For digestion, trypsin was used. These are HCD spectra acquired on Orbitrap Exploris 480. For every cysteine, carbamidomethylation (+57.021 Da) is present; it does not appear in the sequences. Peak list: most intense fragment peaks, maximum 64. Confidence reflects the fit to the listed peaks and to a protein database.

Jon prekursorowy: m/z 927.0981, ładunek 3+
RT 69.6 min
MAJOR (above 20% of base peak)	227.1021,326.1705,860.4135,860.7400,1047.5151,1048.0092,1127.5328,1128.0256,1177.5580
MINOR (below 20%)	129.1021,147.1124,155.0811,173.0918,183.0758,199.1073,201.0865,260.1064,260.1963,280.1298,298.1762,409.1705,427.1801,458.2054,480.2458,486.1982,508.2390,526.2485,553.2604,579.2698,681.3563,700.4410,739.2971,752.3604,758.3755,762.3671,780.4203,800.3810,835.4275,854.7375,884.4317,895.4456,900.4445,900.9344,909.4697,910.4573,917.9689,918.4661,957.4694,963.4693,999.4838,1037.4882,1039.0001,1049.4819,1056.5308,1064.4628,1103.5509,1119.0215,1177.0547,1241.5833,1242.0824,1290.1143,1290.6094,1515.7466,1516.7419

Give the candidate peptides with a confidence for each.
{"EAPEVCPACLHPQAYFEVKKENY": 0.99}

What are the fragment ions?
553.2604 y4, 681.3563 y5, 780.4203 y6, 909.4697 y7, 1056.5308 y8, 1515.7466 y12, 758.3755 y12²⁺, 963.4693 y15²⁺, 1047.5151 y17²⁺, 1127.5328 y18²⁺, 1177.0547 y19²⁺, 1241.5833 y20²⁺, 1290.1143 y21²⁺, 201.0865 b2, 427.1801 b4, 526.2485 b5, 1039.0001 y17-NH3²⁺, 1119.0215 y18-NH3²⁺, 183.0758 b2-H2O, 280.1298 b3-H2O, 409.1705 b4-H2O, 508.2390 b5-H2O, 1290.6094 b22-H2O²⁺, 173.0918 a2, 326.1705 internal PEV, 486.1982 internal PEVC, 579.2698 internal PACLH, 1048.0092 y17²⁺ iso1, 1128.0256 y18²⁺ iso1, 1177.5580 y19²⁺ iso1, 1242.0824 y20²⁺ iso1, 1516.7419 y12 iso1

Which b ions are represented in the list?
b2, b4 and b5.

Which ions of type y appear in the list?
y4, y5, y6, y7, y8, y12, y15, y17, y18, y19, y20 and y21.

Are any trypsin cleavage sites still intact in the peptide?
2 skipped, after K19 and K20.